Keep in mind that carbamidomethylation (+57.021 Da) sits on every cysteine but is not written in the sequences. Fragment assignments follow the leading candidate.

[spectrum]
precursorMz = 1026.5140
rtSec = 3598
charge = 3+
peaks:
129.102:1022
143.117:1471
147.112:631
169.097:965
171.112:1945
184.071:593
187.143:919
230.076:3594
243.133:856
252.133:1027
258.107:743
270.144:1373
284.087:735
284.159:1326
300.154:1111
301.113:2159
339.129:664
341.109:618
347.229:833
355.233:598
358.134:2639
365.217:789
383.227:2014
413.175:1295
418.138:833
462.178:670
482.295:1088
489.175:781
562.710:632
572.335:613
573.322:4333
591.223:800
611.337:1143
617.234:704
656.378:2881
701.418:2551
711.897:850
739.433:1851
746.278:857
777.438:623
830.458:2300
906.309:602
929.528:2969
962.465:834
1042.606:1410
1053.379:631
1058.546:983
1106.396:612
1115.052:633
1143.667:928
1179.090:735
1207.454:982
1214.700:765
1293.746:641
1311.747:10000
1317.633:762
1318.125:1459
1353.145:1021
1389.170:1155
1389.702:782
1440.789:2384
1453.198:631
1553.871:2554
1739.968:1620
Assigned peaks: 147.112 y1; 347.229 y3; 573.322 y5; 701.418 y6; 830.458 y7; 929.528 y8; 1042.606 y9; 1143.667 y10; 572.335 y10++; 1214.700 y11; 1311.747 y12; 656.378 y12++; 1440.789 y13; 1553.871 y14; 777.438 y14++; 1739.968 y16; 230.076 b2; 301.113 b3; 358.134 b4; 489.175 b5; 617.234 b6; 746.278 b7; 906.309 b8; 1053.379 b9; 129.102 y1-H2O; 1293.746 y12-H2O; 711.897 y13-H2O++; 284.087 b3-NH3; 341.109 b4-NH3; 1106.396 b10-H2O; 1207.454 b11-H2O; 169.097 internal PA; 243.133 internal LE; 252.133 internal PAT-H2O; 258.107 internal QE; 270.144 internal PAT; 383.227 internal PATI; 418.138 internal QEC; 482.295 internal PATIV; 611.337 internal PATIVE
Peptide: NDAGMQECFATLSVLEPATIVEKPESIK
How sure: 99%
Modifications: only the fixed ones; Intensity explained: 73%; Protein: Titin (TTN, Q8WZ42); Protein positions: 8496-8523; Protein's organism: Homo sapiens; Neutral mass: 3076.520 Da; Stretches of unproven order: N1-D2, A10-L12, S13-V14, P24-E25, S26-I27

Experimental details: Organism(s): Homo sapiens. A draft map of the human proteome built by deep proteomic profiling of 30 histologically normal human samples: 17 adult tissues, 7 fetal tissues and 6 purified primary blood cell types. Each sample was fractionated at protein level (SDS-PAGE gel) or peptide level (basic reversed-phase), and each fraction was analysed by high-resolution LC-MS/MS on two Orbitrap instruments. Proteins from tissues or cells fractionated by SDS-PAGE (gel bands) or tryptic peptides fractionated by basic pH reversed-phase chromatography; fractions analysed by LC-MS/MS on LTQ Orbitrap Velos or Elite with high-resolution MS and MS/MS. Sample conditions: clinical group: histologically normal; time: fetal; material: heart; extract: basic reversed-phase peptide fractionation; method: basic reversed-phase fractionation, LTQ Orbitrap Elite; fraction: 07. Digest: trypsin. Acquired with HCD fragmentation.